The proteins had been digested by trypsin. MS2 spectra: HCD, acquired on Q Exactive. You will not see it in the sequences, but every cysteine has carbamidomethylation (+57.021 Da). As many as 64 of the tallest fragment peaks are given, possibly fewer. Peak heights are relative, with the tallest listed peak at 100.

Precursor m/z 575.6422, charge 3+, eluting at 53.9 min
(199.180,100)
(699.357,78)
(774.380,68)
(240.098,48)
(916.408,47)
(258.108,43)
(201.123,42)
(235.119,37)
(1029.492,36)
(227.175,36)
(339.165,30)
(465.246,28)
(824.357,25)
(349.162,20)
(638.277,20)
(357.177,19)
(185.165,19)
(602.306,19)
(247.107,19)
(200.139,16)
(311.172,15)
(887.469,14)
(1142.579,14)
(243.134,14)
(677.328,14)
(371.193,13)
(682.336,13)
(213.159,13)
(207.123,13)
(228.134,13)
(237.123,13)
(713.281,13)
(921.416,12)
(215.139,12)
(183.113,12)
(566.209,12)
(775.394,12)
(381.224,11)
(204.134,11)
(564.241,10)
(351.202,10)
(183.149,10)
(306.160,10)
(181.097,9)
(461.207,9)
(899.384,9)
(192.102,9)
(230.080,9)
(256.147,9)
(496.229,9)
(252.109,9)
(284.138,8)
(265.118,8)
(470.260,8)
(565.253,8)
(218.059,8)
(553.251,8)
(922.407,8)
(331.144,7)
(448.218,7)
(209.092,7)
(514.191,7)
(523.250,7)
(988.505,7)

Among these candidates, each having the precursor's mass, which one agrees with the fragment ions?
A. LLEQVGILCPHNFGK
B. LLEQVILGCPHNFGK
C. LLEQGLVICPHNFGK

B, LLEQVILGCPHNFGK. A count of matched b and y ions gives 7 for A, 9 for B and 6 for C.

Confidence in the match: near certain, 99%
Annotation: 204.134 = y2 | 351.202 = y3 | 465.246 = y4 | 602.306 = y5 | 699.357 = y6 | 916.408 = y8 | 1029.492 = y9 | 1142.579 = y10 | 227.175 = b2 | 448.218 = y4-NH3 | 682.336 = y6-NH3 | 899.384 = y8-NH3 | 199.180 = a2 | 331.144 = int(LGC) | 339.165 = int(EQV-H2O) | 349.162 = int(PHN) | 357.177 = int(EQV) | 371.193 = int(LEQ) | 470.260 = int(LEQV) | 496.229 = int(PHNF) | 553.251 = int(PHNFG)